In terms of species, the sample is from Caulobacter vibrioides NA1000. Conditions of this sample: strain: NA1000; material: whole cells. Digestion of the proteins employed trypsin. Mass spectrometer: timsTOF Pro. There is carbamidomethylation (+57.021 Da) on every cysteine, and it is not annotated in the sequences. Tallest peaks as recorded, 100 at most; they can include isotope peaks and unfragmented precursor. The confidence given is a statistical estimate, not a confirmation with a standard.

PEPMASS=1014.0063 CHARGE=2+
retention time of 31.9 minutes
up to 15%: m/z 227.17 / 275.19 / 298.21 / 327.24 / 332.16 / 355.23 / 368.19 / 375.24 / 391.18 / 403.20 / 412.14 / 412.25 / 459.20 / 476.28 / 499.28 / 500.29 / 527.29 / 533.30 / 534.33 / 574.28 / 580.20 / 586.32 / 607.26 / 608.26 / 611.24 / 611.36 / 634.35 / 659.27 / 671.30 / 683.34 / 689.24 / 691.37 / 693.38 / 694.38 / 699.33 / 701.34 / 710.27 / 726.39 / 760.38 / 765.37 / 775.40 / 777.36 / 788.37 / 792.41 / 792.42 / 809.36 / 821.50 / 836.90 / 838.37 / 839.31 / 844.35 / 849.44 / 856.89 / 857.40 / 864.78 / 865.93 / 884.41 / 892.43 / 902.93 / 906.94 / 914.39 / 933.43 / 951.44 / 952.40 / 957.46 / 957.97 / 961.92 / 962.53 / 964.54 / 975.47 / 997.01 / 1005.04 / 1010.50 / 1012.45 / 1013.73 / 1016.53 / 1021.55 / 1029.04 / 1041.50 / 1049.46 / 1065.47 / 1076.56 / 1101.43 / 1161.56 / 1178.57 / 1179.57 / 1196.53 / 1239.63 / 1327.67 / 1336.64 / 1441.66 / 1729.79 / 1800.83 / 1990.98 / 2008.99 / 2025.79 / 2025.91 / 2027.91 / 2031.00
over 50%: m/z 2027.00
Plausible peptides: {"LLAGGSSDSYNLGTGTGTTVR": 0.99}
Mods: none
Chemical formula: C84H139N25O33
Share of listed intensity explained: 68%
Backbone bonds with an ion: 18 of 20
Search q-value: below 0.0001
Source protein: UDP-glucose 4-epimerase (CCNA_02466, A0A0H3CAI7)
Protein positions: 240-260
Protein's organism: Caulobacter vibrioides
Peak labels:
  2027.00 p
  1800.83 y19
  849.44 y9
  701.34 b8
  634.35 y6
  1729.79 y18
  691.37 y7
  533.30 y5
  962.53 y10
  1239.63 y12
  1076.56 y11
  788.37 b9
  792.42 y8
  1178.57 b12
  951.44 b10
  586.32 b7
  1161.56 b12-17
  1179.57 b12+i
  375.24 y3
  1065.47 b11
  327.24 a4
  476.28 y4
  1336.64 b14
  499.28 b6
  227.17 b2
  957.46 y20^2
  856.89 y18-17^2
  355.23 b4
  933.43 b10-18
  298.21 b3
  412.25 b5
  775.40 y8-17
  760.38 a9
  683.34 b8-18
  836.90 y17^2
  857.40 y18-17^2+i